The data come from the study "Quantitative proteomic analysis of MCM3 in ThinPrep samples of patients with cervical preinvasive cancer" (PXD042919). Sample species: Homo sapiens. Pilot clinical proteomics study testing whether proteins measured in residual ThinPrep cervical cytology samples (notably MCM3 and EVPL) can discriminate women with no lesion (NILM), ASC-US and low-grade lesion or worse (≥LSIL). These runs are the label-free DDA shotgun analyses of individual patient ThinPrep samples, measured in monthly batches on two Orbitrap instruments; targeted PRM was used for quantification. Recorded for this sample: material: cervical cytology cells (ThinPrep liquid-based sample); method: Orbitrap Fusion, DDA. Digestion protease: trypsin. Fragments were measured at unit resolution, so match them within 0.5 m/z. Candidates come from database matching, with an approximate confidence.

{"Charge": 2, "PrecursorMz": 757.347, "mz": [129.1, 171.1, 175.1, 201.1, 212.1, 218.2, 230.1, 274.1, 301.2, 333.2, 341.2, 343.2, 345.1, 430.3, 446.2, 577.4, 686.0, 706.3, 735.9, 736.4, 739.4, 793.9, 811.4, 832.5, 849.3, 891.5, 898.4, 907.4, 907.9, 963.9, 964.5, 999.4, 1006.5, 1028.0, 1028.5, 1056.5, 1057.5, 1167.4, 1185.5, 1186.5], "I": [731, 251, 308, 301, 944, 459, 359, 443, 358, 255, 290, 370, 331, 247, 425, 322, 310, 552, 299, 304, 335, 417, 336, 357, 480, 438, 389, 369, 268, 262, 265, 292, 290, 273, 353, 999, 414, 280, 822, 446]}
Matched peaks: {"1056.5": "y10", "212.1": "b3-18", "1185.5": "y11", "129.1": "y1-18", "1186.5": "y11+i", "891.5": "b10", "1057.5": "y10+i", "898.4": "y8", "230.1": "b3", "301.2": "a4", "811.4": "y7", "999.4": "y9", "1006.5": "a11", "1167.4": "y11-18", "430.3": "a5"}
Proposed peptide: GTAVEGTSGME[+14.0157]MTTK, moderate
Observed mass: 1512.679 Da